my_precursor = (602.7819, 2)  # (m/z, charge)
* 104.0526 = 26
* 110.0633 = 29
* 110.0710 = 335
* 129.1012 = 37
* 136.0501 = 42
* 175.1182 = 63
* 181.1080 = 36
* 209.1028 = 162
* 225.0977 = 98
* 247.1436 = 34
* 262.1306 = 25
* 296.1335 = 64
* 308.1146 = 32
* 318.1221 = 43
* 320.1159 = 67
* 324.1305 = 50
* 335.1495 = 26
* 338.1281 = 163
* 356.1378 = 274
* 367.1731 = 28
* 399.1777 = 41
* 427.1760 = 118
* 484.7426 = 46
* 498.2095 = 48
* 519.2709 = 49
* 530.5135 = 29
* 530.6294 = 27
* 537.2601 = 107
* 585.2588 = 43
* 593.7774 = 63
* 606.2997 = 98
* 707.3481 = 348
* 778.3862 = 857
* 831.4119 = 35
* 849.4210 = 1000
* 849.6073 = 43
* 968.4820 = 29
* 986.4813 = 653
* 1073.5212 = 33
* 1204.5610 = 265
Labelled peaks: 104.0526 = immonium M, 110.0710 = immonium H, 175.1182 = y(1), 181.1080 = internal HA-CO, 209.1028 = internal HA, 225.0977 = internal SH, 296.1335 = internal SHA, 318.1221 = y(2)-NH3, 335.1495 = y(2), 338.1281 = b(3)-H2O, 356.1378 = b(3), 367.1731 = internal SHAA, 399.1777 = a(4), 427.1760 = b(4), 484.7426 = y(9)-H2O(2+), 498.2095 = b(5), 519.2709 = y(4), 537.2601 = y(10)(2+), 593.7774 = parent-H2O(2+), 606.2997 = y(5), 707.3481 = y(6), 778.3862 = y(7), 831.4119 = y(8)-H2O, 849.4210 = y(8), 968.4820 = y(9)-H2O, 986.4813 = y(9), 1073.5212 = y(10), 1204.5610 = parent
Candidates, best first:
1) MSHAATSALC[+57.0215]R (prob. 99%)
Formula: C47H81N17O16S2 | Precursor mass error: +0.3 ppm | Bonds covered: 9 of 10 | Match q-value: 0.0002 | Observed mass: 1203.549 Da | Order not fixed by the main ion series: A8-L9

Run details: Digestion enzyme: trypsin. Run on Orbitrap Fusion Lumos.